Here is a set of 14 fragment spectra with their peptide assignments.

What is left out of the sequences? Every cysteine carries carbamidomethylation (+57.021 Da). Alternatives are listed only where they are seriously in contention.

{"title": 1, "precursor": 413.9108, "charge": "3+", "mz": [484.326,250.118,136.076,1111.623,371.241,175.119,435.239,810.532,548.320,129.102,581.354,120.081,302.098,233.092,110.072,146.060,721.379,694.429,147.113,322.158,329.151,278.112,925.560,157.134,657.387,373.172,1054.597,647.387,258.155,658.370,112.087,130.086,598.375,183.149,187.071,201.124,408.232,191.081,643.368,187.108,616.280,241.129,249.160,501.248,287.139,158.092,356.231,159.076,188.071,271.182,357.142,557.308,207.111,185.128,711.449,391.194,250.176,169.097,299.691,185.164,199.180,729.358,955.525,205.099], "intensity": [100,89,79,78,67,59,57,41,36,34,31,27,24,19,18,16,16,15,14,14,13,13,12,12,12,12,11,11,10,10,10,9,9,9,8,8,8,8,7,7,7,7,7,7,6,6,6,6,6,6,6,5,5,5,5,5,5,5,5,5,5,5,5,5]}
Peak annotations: 112.087 is R-NH3 immonium, 158.092 is y1-NH3, 169.097 is b2-NH3, 175.119 is y1, 271.182 is y4^2+, 299.691 is y5^2+, 302.098 is GED internal, 356.231 is y6^2+, 408.232 is p-NH3^3+, 581.354 is y5-NH3, 598.375 is y5, 694.429 is y6-NH3, 711.449 is y6, 810.532 is y7, 925.560 is y8, 1054.597 is y9, 1111.623 is y10
Candidates, best first:
- KGEDVLGPLRR (near certain, 99%)
Error: +0.8 ppm; Protein match: Methionine--tRNA ligase, cytoplasmic (Mars1, D3Z941); Position in protein: 109-119

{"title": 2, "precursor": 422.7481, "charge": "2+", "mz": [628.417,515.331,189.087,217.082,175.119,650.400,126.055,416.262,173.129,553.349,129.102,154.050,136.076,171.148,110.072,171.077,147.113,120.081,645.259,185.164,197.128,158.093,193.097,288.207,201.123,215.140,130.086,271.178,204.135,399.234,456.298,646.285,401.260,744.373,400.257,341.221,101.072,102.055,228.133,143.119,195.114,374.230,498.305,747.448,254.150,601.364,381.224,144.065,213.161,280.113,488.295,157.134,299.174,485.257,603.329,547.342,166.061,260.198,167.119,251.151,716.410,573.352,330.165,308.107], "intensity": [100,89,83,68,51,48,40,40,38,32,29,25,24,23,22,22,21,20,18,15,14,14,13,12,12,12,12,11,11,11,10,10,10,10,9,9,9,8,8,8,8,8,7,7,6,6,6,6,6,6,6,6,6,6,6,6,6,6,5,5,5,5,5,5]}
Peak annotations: 101.072 is Q immonium, 102.055 is E immonium, 158.093 is y1-NH3, 175.119 is y1, 185.164 is IV-CO internal, 189.087 is a2, 213.161 is IV internal, 217.082 is b2, 228.133 is VQ internal, 271.178 is y2-NH3, 288.207 is y2, 330.165 is b3, 341.221 is IVQ internal, 399.234 is y3-NH3, 416.262 is y3, 498.305 is y4-NH3, 515.331 is y4, 628.417 is y5
Candidates, best first:
- SEIVQLR (very likely, 95%)
Error: +0.3 ppm; Protein match: Vigilin (Hdlbp, Q9Z1A6); Position in protein: 551-557

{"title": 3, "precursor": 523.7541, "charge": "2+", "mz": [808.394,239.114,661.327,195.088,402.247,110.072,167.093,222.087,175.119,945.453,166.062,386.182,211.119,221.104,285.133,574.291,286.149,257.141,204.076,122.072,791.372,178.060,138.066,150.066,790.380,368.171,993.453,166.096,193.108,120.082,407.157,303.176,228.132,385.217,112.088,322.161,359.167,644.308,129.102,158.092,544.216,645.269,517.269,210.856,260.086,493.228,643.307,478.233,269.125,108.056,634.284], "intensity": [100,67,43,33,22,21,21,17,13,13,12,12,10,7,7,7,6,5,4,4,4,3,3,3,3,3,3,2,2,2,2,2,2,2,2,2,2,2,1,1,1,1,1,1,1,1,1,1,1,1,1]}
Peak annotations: 110.072 is H immonium, 112.088 is R-NH3 immonium, 120.082 is F immonium, 158.092 is y1-NH3, 175.119 is y1, 211.119 is a2, 221.104 is b2-H2O, 228.132 is VQ internal, 239.114 is b2, 257.141 is HF-CO internal, 260.086 is SGD internal, 285.133 is HF internal, 286.149 is y2-NH3, 303.176 is y2, 322.161 is y6-H2O^2+, 368.171 is b3-H2O, 385.217 is y3-NH3, 386.182 is b3, 402.247 is y3, 407.157 is FSGD internal, 517.269 is y4, 574.291 is y5, 643.307 is y6-H2O, 644.308 is y6-NH3, 645.269 is b6, 661.327 is y6, 790.380 is y7-H2O, 791.372 is y7-NH3, 808.394 is y7, 945.453 is y8
Candidates, best first:
- THFSGDVQR (near certain, 99%)
Error: -0.4 ppm; Protein match: Catalase (CAT, P00432); Position in protein: 423-431

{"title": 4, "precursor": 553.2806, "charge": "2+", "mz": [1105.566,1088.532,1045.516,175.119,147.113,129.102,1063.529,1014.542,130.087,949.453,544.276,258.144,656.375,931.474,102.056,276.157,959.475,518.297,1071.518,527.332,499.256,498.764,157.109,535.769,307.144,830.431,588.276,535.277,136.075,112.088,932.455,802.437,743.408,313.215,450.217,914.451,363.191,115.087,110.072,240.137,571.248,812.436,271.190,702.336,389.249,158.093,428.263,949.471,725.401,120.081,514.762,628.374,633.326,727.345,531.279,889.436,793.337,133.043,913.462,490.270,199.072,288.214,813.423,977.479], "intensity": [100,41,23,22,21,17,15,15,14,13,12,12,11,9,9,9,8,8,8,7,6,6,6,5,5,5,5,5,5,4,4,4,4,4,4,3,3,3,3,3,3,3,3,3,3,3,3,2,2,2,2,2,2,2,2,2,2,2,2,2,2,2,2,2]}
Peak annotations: 102.056 is E immonium, 112.088 is R-NH3 immonium, 133.043 is C(cam) immonium, 157.109 is y1-H2O, 158.093 is y1-NH3, 175.119 is y1, 313.215 is b2, 389.249 is y3, 518.297 is y4, 544.276 is p-H2O^2+, 571.248 is b4-NH3, 588.276 is b4, 633.326 is y5, 793.337 is y6, 949.453 is y7
Candidates, best first:
- RRCDELTR (very likely, 90%)
Error: +0.7 ppm; Protein match: Probable ATP-dependent RNA helicase DDX5 (Ddx5, A0A8I6G4Y3); Position in protein: 354-361

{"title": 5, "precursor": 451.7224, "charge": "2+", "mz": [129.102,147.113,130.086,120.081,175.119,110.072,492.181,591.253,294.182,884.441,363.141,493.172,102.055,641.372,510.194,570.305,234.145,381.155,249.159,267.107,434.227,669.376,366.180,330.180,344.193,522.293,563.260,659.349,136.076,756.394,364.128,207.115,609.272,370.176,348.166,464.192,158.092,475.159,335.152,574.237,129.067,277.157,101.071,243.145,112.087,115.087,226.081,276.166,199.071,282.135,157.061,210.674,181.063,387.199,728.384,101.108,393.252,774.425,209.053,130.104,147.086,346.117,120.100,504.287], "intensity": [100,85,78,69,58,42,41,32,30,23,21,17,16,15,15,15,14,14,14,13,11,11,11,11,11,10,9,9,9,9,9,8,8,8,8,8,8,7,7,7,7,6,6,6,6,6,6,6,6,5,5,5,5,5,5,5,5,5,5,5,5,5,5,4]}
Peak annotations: 101.108 is K immonium, 102.055 is a1, 110.072 is H immonium, 120.081 is F immonium, 129.102 is y1-H2O, 130.086 is y1-NH3, 130.104 is y1-H2O isotope, 147.113 is y1, 226.081 is b2-H2O, 267.107 is HE internal, 277.157 is y2-NH3, 294.182 is y2, 330.180 is y5^2+, 348.166 is HEV-H2O internal, 363.141 is b3-H2O, 364.128 is b3-NH3, 366.180 is HEV internal, 381.155 is b3, 387.199 is y6^2+, 393.252 is y3, 492.181 is b4-H2O, 493.172 is b4-NH3, 504.287 is y4-H2O, 510.194 is b4, 522.293 is y4, 591.253 is b5-H2O, 609.272 is b5, 659.349 is y5
Candidates, best first:
- ENHEVFK (near certain, 99%)
Error: +1.0 ppm; Protein match: Rho GTPase-activating protein 35 (Arhgap35, P81128); Position in protein: 1367-1373

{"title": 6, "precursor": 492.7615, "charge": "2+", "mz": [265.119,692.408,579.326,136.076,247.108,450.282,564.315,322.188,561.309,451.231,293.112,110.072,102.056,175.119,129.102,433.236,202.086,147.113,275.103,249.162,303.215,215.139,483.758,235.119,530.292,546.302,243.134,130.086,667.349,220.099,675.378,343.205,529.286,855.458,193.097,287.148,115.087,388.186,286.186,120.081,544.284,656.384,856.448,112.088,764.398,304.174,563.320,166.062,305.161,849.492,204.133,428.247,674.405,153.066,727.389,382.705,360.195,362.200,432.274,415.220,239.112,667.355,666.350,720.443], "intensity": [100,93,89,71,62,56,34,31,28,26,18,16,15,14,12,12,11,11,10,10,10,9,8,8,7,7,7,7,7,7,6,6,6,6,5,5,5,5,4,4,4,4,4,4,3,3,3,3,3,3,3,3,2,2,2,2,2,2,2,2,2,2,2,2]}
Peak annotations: 102.056 is a1, 112.088 is R-NH3 immonium, 120.081 is F immonium, 129.102 is y1-H2O, 130.086 is y1-NH3, 136.076 is Y immonium, 147.113 is y1, 215.139 is LE-CO internal, 243.134 is LE internal, 265.119 is a2, 275.103 is b2-H2O, 286.186 is y2-NH3, 293.112 is b2, 303.215 is y2, 304.174 is FR internal, 388.186 is b3-H2O, 432.274 is y3-H2O, 450.282 is y3, 483.758 is p-H2O^2+, 546.302 is LEFR internal, 561.309 is y4-H2O, 579.326 is y4, 674.405 is y5-H2O, 675.378 is y5-NH3, 692.408 is y5
Candidates, best first:
- EYLEFRK (near certain, 99%)
Error: +0.8 ppm; Protein match: Nipsnap homolog 1 (Nipsnap1, A0A8I6ALY8); Position in protein: 177-183

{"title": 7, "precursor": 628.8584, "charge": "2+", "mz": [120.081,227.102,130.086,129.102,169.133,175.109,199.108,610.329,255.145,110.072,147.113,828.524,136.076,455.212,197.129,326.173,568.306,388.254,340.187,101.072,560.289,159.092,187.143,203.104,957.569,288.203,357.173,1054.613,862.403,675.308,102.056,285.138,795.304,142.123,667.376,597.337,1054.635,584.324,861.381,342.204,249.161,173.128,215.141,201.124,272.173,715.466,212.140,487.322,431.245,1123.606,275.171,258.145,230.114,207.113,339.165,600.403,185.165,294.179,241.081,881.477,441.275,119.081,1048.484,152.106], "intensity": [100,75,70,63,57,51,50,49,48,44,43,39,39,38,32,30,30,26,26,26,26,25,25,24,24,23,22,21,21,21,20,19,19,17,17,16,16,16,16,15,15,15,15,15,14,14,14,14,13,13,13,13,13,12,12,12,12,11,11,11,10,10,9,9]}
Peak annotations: 101.072 is Q immonium, 102.056 is E immonium, 129.102 is y1-H2O, 130.086 is y1-NH3, 147.113 is y1, 175.109 is a2, 203.104 is b2, 258.145 is y2-NH3, 275.171 is y2, 340.187 is PEL internal, 342.204 is LDI internal, 388.254 is y3, 455.212 is PELD internal, 487.322 is y4, 600.403 is y5, 828.524 is y7, 957.569 is y8, 1054.613 is y9
Candidates, best first:
- TTPELDIVLQK (near certain, 99%)
Error: -0.1 ppm

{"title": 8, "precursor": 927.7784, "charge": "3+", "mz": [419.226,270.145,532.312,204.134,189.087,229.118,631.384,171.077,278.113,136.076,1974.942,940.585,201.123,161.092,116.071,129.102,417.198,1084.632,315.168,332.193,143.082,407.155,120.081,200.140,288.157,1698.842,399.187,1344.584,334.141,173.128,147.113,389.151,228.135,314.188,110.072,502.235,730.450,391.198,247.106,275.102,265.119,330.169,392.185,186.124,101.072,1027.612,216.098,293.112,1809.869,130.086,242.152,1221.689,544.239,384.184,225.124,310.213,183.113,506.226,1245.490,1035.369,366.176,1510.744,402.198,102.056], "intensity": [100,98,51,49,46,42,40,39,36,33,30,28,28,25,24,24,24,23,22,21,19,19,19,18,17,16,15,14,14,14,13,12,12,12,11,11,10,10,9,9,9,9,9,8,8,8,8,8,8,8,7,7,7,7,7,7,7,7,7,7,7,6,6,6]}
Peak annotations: 101.072 is Q immonium, 102.056 is E immonium, 110.072 is H immonium, 120.081 is F immonium, 129.102 is y1-H2O, 130.086 is y1-NH3, 136.076 is Y immonium, 147.113 is y1, 161.092 is a2, 171.077 is b2-H2O, 173.128 is TV-CO internal, 183.113 is TV-H2O internal, 186.124 is y2-H2O, 189.087 is b2, 200.140 is NI-CO internal, 201.123 is TV internal, 204.134 is y2, 216.098 is SQ internal, 228.135 is NI internal, 229.118 is VE internal, 265.119 is EY-CO internal, 270.145 is b3-H2O, 275.102 is EY-H2O internal, 278.113 is YN internal, 288.157 is b3, 293.112 is EY internal, 310.213 is PLV internal, 315.168 is y3-NH3, 330.169 is TVE internal, 332.193 is y3, 334.141 is FEG internal, 391.198 is YNI internal, 392.185 is VEY internal, 399.187 is b4-H2O, 402.198 is y4-NH3, 407.155 is EYN internal, 417.198 is b4, 419.226 is y4, 506.226 is VEYN internal, 532.312 is y5, 631.384 is y6, 730.450 is y7, 940.585 is y9, 1027.612 is y10, 1084.632 is y11, 1221.689 is y12, 1510.744 is y14, 1698.842 is y16, 1809.869 is y17-H2O, 1974.942 is y18
Candidates, best first:
- STVEYNIFEGMECHGSPLVVISQGK (near certain, 99%)
Error: -0.6 ppm; Protein match: Dihydropyrimidinase-related protein 1 (Crmp1, Q62950); Position in protein: 427-451

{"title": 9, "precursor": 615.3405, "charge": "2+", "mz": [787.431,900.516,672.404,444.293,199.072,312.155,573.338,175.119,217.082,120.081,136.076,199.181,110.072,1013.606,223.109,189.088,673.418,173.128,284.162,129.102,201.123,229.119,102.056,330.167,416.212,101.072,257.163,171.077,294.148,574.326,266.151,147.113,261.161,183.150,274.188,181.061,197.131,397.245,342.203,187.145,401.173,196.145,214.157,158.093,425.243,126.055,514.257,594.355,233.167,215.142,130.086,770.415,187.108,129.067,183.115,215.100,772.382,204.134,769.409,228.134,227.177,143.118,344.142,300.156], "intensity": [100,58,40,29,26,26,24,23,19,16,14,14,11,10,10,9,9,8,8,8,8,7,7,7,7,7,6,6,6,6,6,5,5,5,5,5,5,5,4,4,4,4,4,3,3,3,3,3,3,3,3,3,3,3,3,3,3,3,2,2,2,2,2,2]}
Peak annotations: 102.056 is a1, 158.093 is y1-NH3, 173.128 is SI-CO internal, 175.119 is y1, 189.088 is a2, 199.072 is b2-H2O, 199.181 is II-CO internal, 201.123 is SI internal, 217.082 is b2, 227.177 is II internal, 229.119 is ID internal, 257.163 is y2-NH3, 274.188 is y2, 300.156 is EGI internal, 312.155 is b3-H2O, 330.167 is b3, 342.203 is IID internal, 425.243 is b4-H2O, 444.293 is y4, 573.338 is y5, 672.404 is y6, 787.431 is y7, 900.516 is y8, 1013.606 is y9
Candidates, best first:
- ESIIDVEGIVR (near certain, 99%)
Error: +0.1 ppm; Protein match: Aspartate--tRNA ligase, cytoplasmic (Dars1, P15178); Position in protein: 111-121

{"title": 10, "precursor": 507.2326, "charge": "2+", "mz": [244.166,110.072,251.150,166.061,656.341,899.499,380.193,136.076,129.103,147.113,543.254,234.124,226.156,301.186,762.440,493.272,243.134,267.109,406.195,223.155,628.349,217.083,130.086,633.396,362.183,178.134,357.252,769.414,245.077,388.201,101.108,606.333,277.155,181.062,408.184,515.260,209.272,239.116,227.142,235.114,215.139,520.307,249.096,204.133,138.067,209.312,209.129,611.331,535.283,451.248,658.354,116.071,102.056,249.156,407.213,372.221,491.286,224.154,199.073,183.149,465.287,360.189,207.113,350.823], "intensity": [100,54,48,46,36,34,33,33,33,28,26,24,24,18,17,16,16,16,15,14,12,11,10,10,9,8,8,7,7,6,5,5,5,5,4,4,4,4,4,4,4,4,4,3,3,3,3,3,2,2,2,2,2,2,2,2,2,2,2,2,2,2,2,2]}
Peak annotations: 101.108 is K immonium, 102.056 is E immonium, 129.103 is y1-H2O, 130.086 is y1-NH3, 136.076 is Y immonium, 147.113 is y1, 204.133 is y2, 217.083 is a2, 245.077 is b2, 301.186 is y3, 535.283 is y5, 606.333 is y6
Candidates, best first:
- DEYAFSPGK (very likely, 90%)
Error: +0.5 ppm; Protein match: DNA topoisomerase 2 (Top2b, A0A8I5Y7L4); Position in protein: 1406-1414

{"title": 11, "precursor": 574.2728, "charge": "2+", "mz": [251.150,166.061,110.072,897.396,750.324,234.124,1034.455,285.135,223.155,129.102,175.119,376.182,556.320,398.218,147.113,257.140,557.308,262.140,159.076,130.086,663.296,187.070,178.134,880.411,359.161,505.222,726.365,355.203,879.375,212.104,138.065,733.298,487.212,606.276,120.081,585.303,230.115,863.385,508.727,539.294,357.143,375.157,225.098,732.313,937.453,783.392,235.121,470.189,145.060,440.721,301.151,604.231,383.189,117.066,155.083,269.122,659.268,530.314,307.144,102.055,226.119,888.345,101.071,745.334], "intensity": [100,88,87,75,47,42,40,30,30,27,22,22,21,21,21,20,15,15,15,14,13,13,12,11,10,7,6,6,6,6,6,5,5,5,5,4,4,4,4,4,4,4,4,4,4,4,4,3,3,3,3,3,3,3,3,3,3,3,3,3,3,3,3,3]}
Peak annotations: 102.055 is E immonium, 110.072 is H immonium, 117.066 is SG-CO internal, 120.081 is F immonium, 129.102 is y1-H2O, 130.086 is y1-NH3, 145.060 is SG internal, 147.113 is y1, 159.076 is GT internal, 223.155 is a2, 251.150 is b2, 257.140 is HF-CO internal, 262.140 is y2, 285.135 is HF internal, 359.161 is y3-NH3, 376.182 is y3, 398.218 is b3, 487.212 is y4-H2O, 505.222 is y4, 508.727 is y9-H2O^2+, 606.276 is y5, 663.296 is y6, 732.313 is y7-H2O, 733.298 is y7-NH3, 750.324 is y7, 879.375 is y8-H2O, 897.396 is y8, 1034.455 is y9
Candidates, best first:
- IHFSGTENDK (near certain, 99%)
Error: +0.4 ppm; Protein match: Lipoprotein lipase (Lpl, Q06000); Position in protein: 347-356

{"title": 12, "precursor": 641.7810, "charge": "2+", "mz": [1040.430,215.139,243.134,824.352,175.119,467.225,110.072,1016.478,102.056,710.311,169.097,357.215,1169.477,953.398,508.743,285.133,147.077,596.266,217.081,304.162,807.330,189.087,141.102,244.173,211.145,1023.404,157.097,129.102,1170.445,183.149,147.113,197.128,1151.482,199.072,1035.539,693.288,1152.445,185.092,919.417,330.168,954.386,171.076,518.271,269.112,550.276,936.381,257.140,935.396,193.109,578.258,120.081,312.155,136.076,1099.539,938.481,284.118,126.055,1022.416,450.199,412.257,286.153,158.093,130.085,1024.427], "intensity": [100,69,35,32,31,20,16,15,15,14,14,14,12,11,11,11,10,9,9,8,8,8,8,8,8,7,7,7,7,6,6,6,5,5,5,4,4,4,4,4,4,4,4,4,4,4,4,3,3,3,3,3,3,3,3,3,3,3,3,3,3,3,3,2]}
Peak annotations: 102.056 is E immonium, 136.076 is Y immonium, 158.093 is y1-NH3, 175.119 is y1, 189.087 is ES-CO internal, 199.072 is ES-H2O internal, 215.139 is a2, 217.081 is ES internal, 243.134 is b2, 286.153 is y2-H2O, 304.162 is y2, 312.155 is b3-H2O, 330.168 is b3, 450.199 is y3-NH3, 467.225 is y3, 578.258 is y4-H2O, 596.266 is y4, 693.288 is y5-NH3, 710.311 is y5, 807.330 is y6-NH3, 824.352 is y6, 953.398 is y7, 1022.416 is y8-H2O, 1023.404 is y8-NH3, 1040.430 is y8, 1152.445 is y9-NH3, 1169.477 is y9
Candidates, best first:
- LESENNEYER (near certain, 99%)
Error: +0.1 ppm

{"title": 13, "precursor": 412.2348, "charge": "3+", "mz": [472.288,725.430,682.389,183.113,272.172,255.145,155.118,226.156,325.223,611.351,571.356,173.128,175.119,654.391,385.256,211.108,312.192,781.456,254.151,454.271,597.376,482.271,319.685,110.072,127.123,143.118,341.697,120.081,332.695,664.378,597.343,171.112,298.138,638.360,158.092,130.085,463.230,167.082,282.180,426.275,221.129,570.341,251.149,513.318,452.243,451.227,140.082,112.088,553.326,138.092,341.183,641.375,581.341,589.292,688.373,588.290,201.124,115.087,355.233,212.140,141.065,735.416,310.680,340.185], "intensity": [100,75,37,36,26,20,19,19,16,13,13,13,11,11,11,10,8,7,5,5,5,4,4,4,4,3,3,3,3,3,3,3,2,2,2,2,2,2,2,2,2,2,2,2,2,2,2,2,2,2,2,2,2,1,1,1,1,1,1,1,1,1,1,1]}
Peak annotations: 112.088 is R-NH3 immonium, 158.092 is y1-NH3, 175.119 is y1, 255.145 is y2-NH3, 272.172 is y2, 385.256 is y3, 454.271 is y8^2+, 513.318 is y4
Candidates, best first:
- GAAQPSLPQLPR (very likely, 90%)
Error: -0.3 ppm; Protein match: Proline rich transmembrane protein 1B (Prrt1b, M0RCN8); Position in protein: 49-60

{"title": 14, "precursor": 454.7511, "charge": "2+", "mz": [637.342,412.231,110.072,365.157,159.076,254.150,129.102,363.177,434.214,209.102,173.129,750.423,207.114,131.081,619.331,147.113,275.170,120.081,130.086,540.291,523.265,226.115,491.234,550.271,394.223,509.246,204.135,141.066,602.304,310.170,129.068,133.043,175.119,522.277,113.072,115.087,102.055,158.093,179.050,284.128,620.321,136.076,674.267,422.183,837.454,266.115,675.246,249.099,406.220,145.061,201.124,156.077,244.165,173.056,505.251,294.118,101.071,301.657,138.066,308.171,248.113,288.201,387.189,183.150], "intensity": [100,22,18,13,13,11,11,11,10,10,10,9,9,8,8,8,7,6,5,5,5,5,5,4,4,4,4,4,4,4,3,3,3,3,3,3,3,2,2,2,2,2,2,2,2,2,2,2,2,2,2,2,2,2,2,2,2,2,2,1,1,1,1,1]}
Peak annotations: 101.071 is Q immonium, 110.072 is H immonium, 129.102 is y1-H2O, 130.086 is y1-NH3, 131.081 is a2, 141.066 is b2-H2O, 147.113 is y1, 159.076 is b2, 173.129 is SL-CO internal, 201.124 is SL internal, 204.135 is y2, 209.102 is HA internal, 244.165 is a3, 254.150 is b3-H2O, 275.170 is y3, 363.177 is PQH internal, 394.223 is y4-H2O, 412.231 is y4, 434.214 is PQHA internal, 491.234 is PQHAG internal, 523.265 is y5-NH3, 540.291 is y5, 620.321 is y6-NH3, 637.342 is y6, 750.423 is y7, 837.454 is y8
Candidates, best first:
- ASLPQHAGK (near certain, 99%)
Error: +0.1 ppm; Protein match: Nucleolar and coiled-body phosphoprotein 1 (Nolc1, P41777); Position in protein: 112-120

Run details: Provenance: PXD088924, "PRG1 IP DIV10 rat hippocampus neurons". The material is from Rattus norvegicus. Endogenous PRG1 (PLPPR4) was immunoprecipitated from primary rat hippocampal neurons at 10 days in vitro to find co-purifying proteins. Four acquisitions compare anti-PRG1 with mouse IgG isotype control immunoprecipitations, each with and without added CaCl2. Protease used: trypsin. MS/MS acquired on Q Exactive HF-X. Fragments with a clear isotope pattern were recalculated as singly charged ions.